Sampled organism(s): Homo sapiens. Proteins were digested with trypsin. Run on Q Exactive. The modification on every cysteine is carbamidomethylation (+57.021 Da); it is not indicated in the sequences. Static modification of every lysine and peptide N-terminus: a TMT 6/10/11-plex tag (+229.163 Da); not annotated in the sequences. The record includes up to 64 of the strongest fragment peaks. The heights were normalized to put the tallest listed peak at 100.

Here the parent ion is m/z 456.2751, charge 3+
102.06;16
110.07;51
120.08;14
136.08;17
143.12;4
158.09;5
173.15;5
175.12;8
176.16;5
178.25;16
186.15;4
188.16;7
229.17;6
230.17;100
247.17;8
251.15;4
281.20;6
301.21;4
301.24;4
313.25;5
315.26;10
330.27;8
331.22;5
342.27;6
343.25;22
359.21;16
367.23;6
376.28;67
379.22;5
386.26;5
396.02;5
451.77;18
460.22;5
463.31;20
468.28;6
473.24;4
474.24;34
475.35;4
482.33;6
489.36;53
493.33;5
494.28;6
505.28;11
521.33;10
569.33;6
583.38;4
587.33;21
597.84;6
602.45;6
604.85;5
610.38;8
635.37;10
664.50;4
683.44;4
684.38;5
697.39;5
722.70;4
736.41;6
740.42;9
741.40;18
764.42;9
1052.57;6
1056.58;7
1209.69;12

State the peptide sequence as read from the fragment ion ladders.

Precursor record: m/z 456.2751 | charge 3+ | neutral mass 1365.803 Da.

For the y series, read from the C-terminus and start from water plus a proton (19.018):
y1 376.28: +357.26 = K(+229.16)
y2 489.36: +113.08 = L/I
y4 683.44: +194.08 = a mass that would fit G + H
From the final y ion to the whole peptide (MH+): 683.37 = an open gap

Stepping through the b ions from the N-terminus, beginning from a proton (1.007):
b1 359.21: +358.20 = E with the terminal +229.16
b2 474.24: +115.03 = D
b3 587.33: +113.09 = L/I
b4 684.38: +97.05 = P
b5 741.40: +57.02 = G
Step from the last b ion to MH+ less water: 607.40 = an open gap

b 741.40 plus y 489.36 differs from the neutral mass plus two protons by 137.06 = H

Peptide matched to the spectrum: EDLPGHLK, computed mass 1365.802 Da. Note that the steps do not separate L from I.

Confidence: 0.99
Marked peaks: 102.06 imm E, 110.07 imm H, 230.17 tag ion, 331.22 a1, 359.21 b1, 376.28 y1, 474.24 b2, 489.36 y2, 587.33 b3, 683.44 y4, 684.38 b4, 741.40 b5